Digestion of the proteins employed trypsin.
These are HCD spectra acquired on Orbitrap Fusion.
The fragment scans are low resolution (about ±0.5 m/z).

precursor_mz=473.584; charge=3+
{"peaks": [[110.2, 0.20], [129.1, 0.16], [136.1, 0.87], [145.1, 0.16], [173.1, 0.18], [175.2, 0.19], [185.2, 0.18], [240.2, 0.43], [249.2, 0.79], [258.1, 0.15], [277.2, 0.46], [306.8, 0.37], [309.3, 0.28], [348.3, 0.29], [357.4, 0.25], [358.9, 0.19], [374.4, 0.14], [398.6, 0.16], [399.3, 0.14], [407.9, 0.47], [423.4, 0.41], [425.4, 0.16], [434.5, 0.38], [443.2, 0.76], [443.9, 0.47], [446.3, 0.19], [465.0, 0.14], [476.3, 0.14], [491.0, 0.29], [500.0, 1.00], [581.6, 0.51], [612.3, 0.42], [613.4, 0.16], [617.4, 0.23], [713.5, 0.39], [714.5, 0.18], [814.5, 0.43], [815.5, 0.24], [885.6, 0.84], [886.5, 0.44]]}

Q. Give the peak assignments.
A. 175.2: y(1), 374.4: y(3), 612.3: y(5), 306.8: y(5)++, 713.5: y(6), 357.4: y(6)++, 814.5: y(7), 407.9: y(7)++, 885.6: y(8), 443.2: y(8)++, 500.0: y(9)++, 581.6: y(10)++, 145.1: b(2), 258.1: b(3), 348.3: y(6)-H2O++, 491.0: y(9)-H2O++, 240.2: b(3)-H2O, 110.2: immonium H, 136.1: immonium Y, 613.4: y(5) M+1, 714.5: y(6) M+1, 815.5: y(7) M+1, 886.5: y(8) M+1

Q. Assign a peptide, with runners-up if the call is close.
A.
1. GSLYIATTHTQAR, very high, 99%